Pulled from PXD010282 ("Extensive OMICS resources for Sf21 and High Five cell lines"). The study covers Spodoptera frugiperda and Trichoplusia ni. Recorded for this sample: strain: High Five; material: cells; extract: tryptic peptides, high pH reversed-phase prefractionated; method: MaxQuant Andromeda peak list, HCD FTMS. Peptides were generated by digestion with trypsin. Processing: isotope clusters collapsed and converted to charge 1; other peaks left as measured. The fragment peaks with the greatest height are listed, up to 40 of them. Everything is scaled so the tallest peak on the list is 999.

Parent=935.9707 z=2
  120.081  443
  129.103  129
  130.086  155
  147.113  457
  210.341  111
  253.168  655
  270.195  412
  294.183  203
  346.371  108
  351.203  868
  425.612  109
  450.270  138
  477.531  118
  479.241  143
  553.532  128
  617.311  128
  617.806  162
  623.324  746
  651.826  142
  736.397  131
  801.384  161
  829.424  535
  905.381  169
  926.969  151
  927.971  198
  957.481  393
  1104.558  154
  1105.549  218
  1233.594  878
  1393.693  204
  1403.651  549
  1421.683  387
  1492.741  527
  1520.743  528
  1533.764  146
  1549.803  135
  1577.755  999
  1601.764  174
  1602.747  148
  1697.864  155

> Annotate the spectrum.
147.113 [y1 +K], 294.183 [y2 +F], 351.203 [y3 +G], 450.270 [y4 +V], 1601.764 [y14], 801.384 [y14(2+)], 270.195 [b2 +LR], 829.424 [b7], 957.481 [b8 +Q], 479.241 [b8(2+)], 1104.558 [b9 +F], 1233.594 [b10 +E], 1421.683 [b12 +ST], 1520.743 [b13 +V], 1577.755 [b14 +G], 129.103 [y1-H2O], 130.086 [y1-NH3], 253.168 [b2-NH3], 1403.651 [b12-H2O], 1492.741 [a13], 926.969 [p-H2O(2+)], 120.081 [imm F]

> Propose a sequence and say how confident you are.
{"LRPGEFEQFESTVGFK": 0.99}

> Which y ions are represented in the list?
y1, y2, y3, y4 and y14.

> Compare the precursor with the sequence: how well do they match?
+0.4 ppm, based on a calculated m/z of 935.9703.

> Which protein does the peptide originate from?
Protein 4.1 homolog isoform X1 (LOC118277426, A0A9R0DGM8, Spodoptera frugiperda), residues 271 to 286; number of other genes with the same peptide: 2.

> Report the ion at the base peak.
m/z 1577.755 represents b14, namely the first 14 residues (LRPGEFEQFESTVG), charge 1+.